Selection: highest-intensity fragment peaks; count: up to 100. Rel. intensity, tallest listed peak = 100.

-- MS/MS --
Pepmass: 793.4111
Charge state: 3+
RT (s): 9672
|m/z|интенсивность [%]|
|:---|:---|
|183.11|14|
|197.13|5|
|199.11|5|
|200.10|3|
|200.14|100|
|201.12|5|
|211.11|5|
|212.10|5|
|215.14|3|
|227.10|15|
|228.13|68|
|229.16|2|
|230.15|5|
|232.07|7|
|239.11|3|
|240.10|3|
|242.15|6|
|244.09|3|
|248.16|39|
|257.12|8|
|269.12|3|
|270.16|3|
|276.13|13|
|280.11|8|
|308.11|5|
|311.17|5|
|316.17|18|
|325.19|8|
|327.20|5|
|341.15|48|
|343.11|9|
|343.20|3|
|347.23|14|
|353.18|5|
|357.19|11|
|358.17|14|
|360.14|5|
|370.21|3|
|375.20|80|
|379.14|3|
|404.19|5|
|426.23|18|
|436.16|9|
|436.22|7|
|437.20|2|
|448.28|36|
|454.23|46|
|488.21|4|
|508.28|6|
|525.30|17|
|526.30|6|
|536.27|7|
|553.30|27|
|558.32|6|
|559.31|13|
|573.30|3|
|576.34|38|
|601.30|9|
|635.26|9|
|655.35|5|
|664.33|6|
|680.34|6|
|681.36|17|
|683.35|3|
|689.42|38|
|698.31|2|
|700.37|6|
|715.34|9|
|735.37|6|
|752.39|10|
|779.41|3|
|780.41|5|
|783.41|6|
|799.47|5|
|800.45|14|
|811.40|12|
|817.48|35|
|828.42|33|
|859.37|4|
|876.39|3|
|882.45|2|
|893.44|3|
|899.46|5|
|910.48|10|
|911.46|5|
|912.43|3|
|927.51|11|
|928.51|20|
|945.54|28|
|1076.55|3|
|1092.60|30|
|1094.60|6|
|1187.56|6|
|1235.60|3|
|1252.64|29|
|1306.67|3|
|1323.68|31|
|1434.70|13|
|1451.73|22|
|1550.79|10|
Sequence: NLFPENLVQAC(cam)FQQIQTVTK
How sure: near certain
Lower-ranked matches: -
Modified residues: carbamidomethylation on C11
Elemental formula: C106H168N28O32S
Theoretical neutral mass: 2377.2100 Da
Mass error: +0.6 ppm
Explained intensity: 80%
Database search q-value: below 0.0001
Protein's organism: Mus musculus
Fragment assignments:
  183.11 int(TV-H2O)
  199.11 int(PE-CO)
  200.10 int(QA)
  200.14 a2
  201.12 int(TV)
  211.11 b2-NH3
  227.10 int(PE)
  228.13 b2
  230.15 y2-H2O
  232.07 int(AC(cam))
  242.15 int(QI)
  244.09 int(EN)
  248.16 y2
  257.12 int(QQ)
  276.13 int(FQ)
  280.11 int(C(cam)F-CO)
  308.11 int(C(cam)F)
  325.19 int(IQT-H2O)
  327.20 int(NLV)
  341.15 int(PEN)
  343.20 int(IQT)
  347.23 y3
  357.19 b3-H2O
  358.17 b3-NH3
  360.14 int(QAC(cam))
  370.21 int(QQI)
  375.20 b3
  379.14 int(AC(cam)F)
  404.19 int(FQQ)
  436.16 int(C(cam)FQ)
  448.28 y4
  454.23 int(PENL)
  553.30 int(PENLV)
  558.32 y5-H2O
  559.31 y5-NH3
  573.30 a5
  576.34 y5
  601.30 b5
  681.36 int(PENLVQ)
  689.42 y6
  698.31 b6-NH3
  715.34 b6
  799.47 y7-H2O
  800.45 y7-NH3
  811.40 b7-NH3
  817.48 y7
  828.42 b7
  928.51 y8-NH3
  945.54 y8
  1092.60 y9
  1235.60 y10-NH3
  1252.64 y10
  1323.68 y11
  1434.70 y12-NH3
  1451.73 y12
  1550.79 y13

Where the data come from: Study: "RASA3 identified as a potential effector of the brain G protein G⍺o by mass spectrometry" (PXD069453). The sample material stems from Mus musculus. The proteins underwent trypsin digestion. Acquired on Q Exactive Plus.